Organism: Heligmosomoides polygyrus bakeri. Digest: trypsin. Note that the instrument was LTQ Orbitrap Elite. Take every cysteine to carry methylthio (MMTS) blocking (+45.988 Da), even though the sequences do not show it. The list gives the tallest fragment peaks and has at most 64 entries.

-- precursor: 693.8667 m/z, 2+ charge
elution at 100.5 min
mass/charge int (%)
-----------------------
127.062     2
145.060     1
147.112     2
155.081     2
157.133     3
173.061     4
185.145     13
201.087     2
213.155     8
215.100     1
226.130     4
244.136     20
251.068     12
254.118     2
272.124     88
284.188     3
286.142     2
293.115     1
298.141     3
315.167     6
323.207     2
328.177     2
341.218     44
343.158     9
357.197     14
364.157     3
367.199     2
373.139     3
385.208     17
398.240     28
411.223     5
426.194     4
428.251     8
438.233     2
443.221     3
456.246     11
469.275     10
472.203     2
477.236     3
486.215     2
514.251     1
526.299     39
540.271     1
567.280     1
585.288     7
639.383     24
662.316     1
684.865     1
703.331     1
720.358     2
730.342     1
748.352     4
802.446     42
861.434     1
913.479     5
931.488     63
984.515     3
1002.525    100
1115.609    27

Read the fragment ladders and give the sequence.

In neutral form, the 2+ precursor at m/z 693.8667 has a mass of 1385.719 Da.

y ions in order from the C-terminus, measured from water plus a proton (19.018):
y1 147.112: +128.094 = K
y3 341.218: +194.106 = tentatively P + P
y4 398.240: +57.022 = G
y5 469.275: +71.035 = A
y6 526.299: +57.024 = G
y7 639.383: +113.084 = L/I
y8 802.446: +163.063 = Y
y9 931.488: +129.042 = E
y10 1002.525: +71.037 = A
y11 1115.609: +113.084 = L/I
Final y -> MH+: 271.12 = a gap, perhaps D + R

Here is the b series, read from the N-terminus and starting from a proton (1.007):
b ion 272.124: +271.117 = a gap, perhaps D + R
b ion 385.208: +113.084 = L/I
b ion 456.246: +71.038 = A
b ion 585.288: +129.042 = E
b ion 748.352: +163.064 = Y
b ion 861.434: +113.082 = L/I

Combined: <271.117>LAEYLGAG<194.106>K. These steps give only the mass of each gap. L = Leu or Ile.

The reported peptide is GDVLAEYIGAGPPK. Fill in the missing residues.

The gap of 271.117 is GDV, calculated 271.117.
The gap of 194.106 is PP, calculated 194.106.
Calculated mass 1385.719 Da; observed 1385.719 Da.

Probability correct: 99%
Assigned peaks: {"y1": 147.112, "y3": 341.218, "y4": 398.240, "y5": 469.275, "y6": 526.299, "y7": 639.383, "y8": 802.446, "y9": 931.488, "y10": 1002.525, "y11": 1115.609, "b3": 272.124, "b4": 385.208, "b5": 456.246, "b6": 585.288, "b7": 748.352, "b8": 861.434, "y3-H2O": 323.207, "y9-H2O": 913.479, "y10-H2O": 984.515, "b4-H2O": 367.199, "b5-H2O": 438.233, "b6-H2O": 567.280, "b7-H2O": 730.342, "a2": 145.060, "a5": 428.251, "a7": 720.358, "parent-H2O++": 684.865, "int. GP": 155.081, "int. AE": 201.087, "int. EY": 293.115, "int. LAEY": 477.236}